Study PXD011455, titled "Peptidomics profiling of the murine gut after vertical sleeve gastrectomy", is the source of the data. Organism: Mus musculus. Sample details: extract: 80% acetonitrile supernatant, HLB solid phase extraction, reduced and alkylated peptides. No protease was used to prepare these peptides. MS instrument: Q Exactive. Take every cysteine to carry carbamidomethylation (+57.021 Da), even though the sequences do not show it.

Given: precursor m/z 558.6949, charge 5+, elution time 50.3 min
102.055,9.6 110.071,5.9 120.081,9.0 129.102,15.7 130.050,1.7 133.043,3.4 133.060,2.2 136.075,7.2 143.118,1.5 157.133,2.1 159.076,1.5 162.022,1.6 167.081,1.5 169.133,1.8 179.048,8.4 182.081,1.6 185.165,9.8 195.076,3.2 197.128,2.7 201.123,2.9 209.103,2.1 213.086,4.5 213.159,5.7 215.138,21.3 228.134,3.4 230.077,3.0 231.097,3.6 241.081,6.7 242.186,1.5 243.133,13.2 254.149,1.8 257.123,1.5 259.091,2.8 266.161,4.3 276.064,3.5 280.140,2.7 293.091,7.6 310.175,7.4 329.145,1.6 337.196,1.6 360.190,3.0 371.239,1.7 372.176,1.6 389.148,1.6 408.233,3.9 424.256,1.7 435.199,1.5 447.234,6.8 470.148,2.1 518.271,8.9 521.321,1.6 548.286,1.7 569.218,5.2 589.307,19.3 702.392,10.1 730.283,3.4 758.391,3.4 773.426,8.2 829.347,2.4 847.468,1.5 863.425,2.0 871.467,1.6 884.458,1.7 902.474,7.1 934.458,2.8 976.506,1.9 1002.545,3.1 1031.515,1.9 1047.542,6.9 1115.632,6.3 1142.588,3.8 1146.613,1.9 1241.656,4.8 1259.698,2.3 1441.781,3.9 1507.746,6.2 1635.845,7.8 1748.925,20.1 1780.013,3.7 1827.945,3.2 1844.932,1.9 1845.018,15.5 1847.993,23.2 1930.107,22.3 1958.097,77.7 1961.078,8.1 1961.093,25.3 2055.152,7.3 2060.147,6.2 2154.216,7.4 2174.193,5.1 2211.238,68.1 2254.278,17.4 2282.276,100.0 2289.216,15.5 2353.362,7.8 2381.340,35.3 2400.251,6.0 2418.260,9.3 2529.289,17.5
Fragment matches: 182.081 [y1 +Y]; 310.175 [y2 +K]; 447.234 [y3 +H]; 518.271 [y4 +A]; 589.307 [y5 +A]; 702.392 [y6 +L]; 773.426 [y7 +A]; 902.474 [y8 +E]; 1031.515 [y9 +E]; 1507.746 [y13]; 1635.845 [y14 +K]; 1748.925 [y15 +L]; 1847.993 [y16 +V]; 1961.093 [y17 +L]; 2060.147 [y18 +V]; 2174.193 [y19 +N]; 2289.216 [y20 +D]; 2418.260 [y21 +E]; 243.133 [b2 +LE]; 372.176 [b3 +E]; 730.283 [b6 +EDN]; 884.458 [y8-H2O]; 2400.251 [y21-H2O]; 2529.289 [y22-H2O]; 215.138 [a2]; 280.140 [int. AAH]; 329.145 [int. DNV]; 337.196 [int. AHK]; 408.233 [int. AAHK]; 102.055 [immonium E]; 110.071 [immonium H]; 120.081 [immonium F]; 136.075 [immonium Y]
Best hit: LEEEDNVLVLKKSNFEEALAAHKY
Reliability: 0.99
Runners-up: none found
Modifications: none | Formula: C125H197N31O41 | Precursor mass error: +3.5 ppm | Intensity explained: 35% | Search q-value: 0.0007 | Species: Mus musculus | Measured neutral mass: 2788.438 Da | Order not shown by the fragments: L1-E2, K12-F15